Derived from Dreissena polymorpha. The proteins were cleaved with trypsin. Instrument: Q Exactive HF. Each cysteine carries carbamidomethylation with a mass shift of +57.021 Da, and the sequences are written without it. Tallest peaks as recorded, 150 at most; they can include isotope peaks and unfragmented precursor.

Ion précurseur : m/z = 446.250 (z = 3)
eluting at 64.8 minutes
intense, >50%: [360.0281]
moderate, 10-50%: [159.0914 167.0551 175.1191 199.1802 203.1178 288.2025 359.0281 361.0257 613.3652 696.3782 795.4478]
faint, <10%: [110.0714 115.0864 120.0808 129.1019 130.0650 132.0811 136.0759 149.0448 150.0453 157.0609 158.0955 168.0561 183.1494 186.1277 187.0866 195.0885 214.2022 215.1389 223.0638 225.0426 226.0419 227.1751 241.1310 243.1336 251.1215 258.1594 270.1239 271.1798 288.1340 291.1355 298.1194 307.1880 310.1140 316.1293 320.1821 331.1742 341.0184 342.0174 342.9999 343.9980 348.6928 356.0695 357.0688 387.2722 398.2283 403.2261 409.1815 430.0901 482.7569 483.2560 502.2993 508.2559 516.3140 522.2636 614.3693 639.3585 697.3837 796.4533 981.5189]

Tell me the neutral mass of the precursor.
A neutral mass of 1335.728 Da follows from (m/z − 1.00728) × 3.

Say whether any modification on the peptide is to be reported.
Nope.

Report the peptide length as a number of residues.
A total of 11 residues.

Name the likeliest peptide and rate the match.
LLEWVGHDVLR [0.99]

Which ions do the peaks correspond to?
175.1191 is y1+, 288.2025 is y2+, 387.2722 is y3+, 502.2993 is y4+, 639.3585 is y5+, 320.1821 is y5++, 696.3782 is y6+, 348.6928 is y6++, 795.4478 is y7+, 398.2283 is y7++, 981.5189 is y8+, 227.1751 is b2+, 271.1798 is y2-NH3+, 482.7569 is y8-NH3++, 199.1802 is a2+, 310.1140 is internal-GHD, 409.1815 is internal-VGHD, 110.0714 is imm. H, 159.0914 is imm. W, 483.2560 is y8-NH3++ isotope, 697.3837 is y6+ isotope, 796.4533 is y7+ isotope

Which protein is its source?
arginine--tRNA ligase (DPMN_108013, A0A9D4K7R2), residues 225 to 235.